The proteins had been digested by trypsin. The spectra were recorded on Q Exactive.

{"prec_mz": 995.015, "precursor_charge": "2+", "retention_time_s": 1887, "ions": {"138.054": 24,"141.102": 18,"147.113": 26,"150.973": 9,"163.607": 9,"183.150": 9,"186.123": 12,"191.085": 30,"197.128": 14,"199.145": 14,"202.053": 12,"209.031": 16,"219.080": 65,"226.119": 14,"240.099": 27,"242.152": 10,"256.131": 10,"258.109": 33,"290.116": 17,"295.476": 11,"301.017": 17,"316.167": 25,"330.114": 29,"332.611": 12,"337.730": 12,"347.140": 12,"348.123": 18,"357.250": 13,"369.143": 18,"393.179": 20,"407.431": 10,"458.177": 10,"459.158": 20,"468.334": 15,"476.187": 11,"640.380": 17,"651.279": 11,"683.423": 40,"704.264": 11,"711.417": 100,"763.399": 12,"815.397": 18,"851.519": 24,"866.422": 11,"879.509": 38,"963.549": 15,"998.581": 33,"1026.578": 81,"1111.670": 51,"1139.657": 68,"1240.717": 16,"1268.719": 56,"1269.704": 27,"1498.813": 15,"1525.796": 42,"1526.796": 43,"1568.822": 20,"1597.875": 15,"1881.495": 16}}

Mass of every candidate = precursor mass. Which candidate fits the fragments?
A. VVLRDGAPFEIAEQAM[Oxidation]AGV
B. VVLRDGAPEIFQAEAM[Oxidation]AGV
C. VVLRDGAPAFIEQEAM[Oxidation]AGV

It is C, VVLRDGAPAFIEQEAM[Oxidation]AGV.

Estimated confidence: 99%
Ion assignments:
- y4, 393.179
- b2, 199.145
- b4, 468.334
- b6, 640.380
- b7, 711.417
- b9, 879.509
- b10, 1026.578
- b11, 1139.657
- b12, 1268.719
- b14, 1525.796
- b14++, 763.399
- a7, 683.423
- a10, 998.581
- a11, 1111.670
- a12, 1240.717
- GAP internal, 226.119
- AM[Oxidation]A internal, 290.116
- PAF internal, 316.167
- EAM[Oxidation]-H2O internal, 330.114
- AM[Oxidation]AG internal, 347.140
- EAM[Oxidation] internal, 348.123
- b14 iso1, 1526.796